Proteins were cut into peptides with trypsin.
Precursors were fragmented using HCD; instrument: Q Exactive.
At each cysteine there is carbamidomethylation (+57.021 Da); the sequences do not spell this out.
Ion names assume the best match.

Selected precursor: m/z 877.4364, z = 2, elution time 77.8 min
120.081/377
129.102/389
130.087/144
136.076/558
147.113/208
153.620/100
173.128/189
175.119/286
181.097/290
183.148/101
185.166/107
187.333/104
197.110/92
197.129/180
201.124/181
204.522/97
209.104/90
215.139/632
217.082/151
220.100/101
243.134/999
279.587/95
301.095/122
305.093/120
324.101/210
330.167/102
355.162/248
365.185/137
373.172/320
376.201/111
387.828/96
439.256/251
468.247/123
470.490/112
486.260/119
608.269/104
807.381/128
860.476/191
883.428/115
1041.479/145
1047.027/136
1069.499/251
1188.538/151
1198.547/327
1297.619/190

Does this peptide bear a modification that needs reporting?
Modifications to report: none.

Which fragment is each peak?
147.113 [y1] | 365.185 [y3] | 608.269 [y5] | 883.428 [y7] | 1069.499 [y9] | 1198.547 [y10] | 1297.619 [y11] | 243.134 [b2] | 129.102 [y1-H2O] | 130.087 [y1-NH3] | 439.256 [b4-H2O] | 215.139 [a2] | 173.128 [internal-TV-CO] | 201.124 [internal-TV] | 217.082 [internal-ES] | 330.167 [internal-TVE] | 120.081 [F immonium]

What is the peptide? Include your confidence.
  LEITVEADKFNESMK, 0.99

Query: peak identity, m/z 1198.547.
The annotation at m/z 1198.547 is y10, which stands for the last 10 residues (EADKFNESMK), charge 1+.

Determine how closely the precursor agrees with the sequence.
Error in ppm: -1.2 (calculated m/z 877.4375).

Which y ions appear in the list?
y1, y3, y5, y7, y9, y10 and y11.

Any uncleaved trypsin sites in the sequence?
The sequence shows 1: after K9.